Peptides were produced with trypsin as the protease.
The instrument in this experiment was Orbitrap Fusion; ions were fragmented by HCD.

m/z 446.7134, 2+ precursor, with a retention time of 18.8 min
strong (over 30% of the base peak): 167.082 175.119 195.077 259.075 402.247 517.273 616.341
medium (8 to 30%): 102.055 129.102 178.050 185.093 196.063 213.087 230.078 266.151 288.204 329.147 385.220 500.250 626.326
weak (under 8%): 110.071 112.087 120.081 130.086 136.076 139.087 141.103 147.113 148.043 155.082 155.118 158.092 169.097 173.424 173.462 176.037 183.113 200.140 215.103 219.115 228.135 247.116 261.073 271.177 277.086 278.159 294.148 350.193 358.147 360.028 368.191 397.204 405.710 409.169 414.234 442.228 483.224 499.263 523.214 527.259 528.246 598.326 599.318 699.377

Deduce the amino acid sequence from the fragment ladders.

The precursor sits at m/z 446.7134 with charge 2+, so the neutral mass is 891.412 Da.

y series, read from the C-terminus, beginning at water plus a proton (19.018):
y1 175.119: +156.101 = R
y2 288.204: +113.085 = L/I
y3 402.247: +114.043 = N
y4 517.273: +115.026 = D
y5 616.341: +99.068 = V
Delta (MH+ - last y): 276.08 = a gap (could be E + M(+15.99), in either order)

Reading, N- to C-terminus: {276.08}VDNLR (unresolved stretches are given as masses). Leu and Ile weigh the same, so both are written L.

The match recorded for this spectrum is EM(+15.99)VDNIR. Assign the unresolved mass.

The gap of 276.08 is EM(+15.99), calculated 276.078.
Peptide mass: 891.412 Da (calculated).

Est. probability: 99%
Peaks accounted for: 616.341 y5; 517.273 y4; 402.247 y3; 259.075 b2-H2O; 175.119 y1; 288.204 y2; 213.087 b2-CH4SO; 329.147 internal VDN; 102.055 a1; 500.250 y4-NH3; 230.078 internal DN; 385.220 y3-NH3; 271.177 y2-NH3; 599.318 y5-NH3; 277.086 b2; 200.140 internal NI-CO; 158.092 y1-NH3; 699.377 y6-CH4SO; 499.263 y4-H2O; 215.103 internal VD; 228.135 internal NI; 598.326 y5-H2O; 358.147 b3-H2O; 442.228 internal VDNI; 112.087 immonium R-NH3